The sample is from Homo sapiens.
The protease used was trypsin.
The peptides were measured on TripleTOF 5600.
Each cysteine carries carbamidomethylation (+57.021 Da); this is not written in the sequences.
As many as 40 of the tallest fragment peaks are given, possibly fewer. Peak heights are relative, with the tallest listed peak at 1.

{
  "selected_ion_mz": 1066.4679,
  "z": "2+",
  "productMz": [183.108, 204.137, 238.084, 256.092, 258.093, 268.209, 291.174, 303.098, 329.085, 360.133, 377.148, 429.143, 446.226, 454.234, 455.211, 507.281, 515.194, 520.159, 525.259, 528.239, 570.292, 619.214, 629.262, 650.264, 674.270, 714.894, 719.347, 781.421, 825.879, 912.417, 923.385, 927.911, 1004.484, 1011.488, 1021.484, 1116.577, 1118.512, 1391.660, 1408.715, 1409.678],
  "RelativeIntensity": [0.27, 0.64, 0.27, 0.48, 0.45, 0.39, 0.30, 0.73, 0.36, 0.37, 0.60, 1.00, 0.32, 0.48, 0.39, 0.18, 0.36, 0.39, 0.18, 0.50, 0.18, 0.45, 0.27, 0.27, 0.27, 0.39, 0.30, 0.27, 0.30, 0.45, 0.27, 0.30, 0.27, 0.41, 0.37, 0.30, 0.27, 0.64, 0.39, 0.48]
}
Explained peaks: y2+ = 204.137 | b9+ = 1021.484 | b10+ = 1118.512
Ranked matches:
1) HETTHSAEKPYACQQCGK (60%)
Neutral mass: 2130.921 Da